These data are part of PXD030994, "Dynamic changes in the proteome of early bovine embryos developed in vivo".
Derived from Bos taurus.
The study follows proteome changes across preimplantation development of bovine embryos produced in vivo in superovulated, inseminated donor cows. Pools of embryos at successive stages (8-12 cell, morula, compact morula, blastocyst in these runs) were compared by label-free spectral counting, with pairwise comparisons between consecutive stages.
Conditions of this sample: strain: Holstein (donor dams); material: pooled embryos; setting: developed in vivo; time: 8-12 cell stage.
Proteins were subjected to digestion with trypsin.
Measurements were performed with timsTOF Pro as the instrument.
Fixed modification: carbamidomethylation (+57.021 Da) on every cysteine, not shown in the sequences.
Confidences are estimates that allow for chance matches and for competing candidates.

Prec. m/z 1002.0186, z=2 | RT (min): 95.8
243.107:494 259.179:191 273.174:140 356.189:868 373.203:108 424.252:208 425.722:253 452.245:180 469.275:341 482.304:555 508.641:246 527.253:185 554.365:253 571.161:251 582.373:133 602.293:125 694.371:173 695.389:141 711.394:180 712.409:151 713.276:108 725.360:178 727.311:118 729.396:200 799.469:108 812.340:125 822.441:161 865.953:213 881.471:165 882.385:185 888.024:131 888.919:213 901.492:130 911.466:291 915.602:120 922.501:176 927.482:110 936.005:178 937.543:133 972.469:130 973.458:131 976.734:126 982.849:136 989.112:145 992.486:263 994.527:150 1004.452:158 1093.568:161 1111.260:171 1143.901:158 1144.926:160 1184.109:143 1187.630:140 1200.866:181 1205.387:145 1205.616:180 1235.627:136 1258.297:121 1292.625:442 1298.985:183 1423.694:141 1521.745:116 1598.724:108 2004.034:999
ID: NQLLLEFSFWNEPIPR
Posterior probability: 90%
PTMs: none | Formula: C95H139N23O25 | Monoisotopic mass: 2002.0312 Da | Precursor error: -4.3 ppm | Organism: Bos taurus | Neutral mass: 2002.023 Da
Interpreted peaks: y4 = 482.304, y7 = 911.466, y10 = 1292.625, b2 = 243.107, b3 = 356.189, b4 = 469.275, b6 = 711.394, b12 = 1521.745, y15-H2O²⁺ = 936.005, b4-NH3 = 452.245, b6-NH3 = 694.371, b8-H2O = 927.482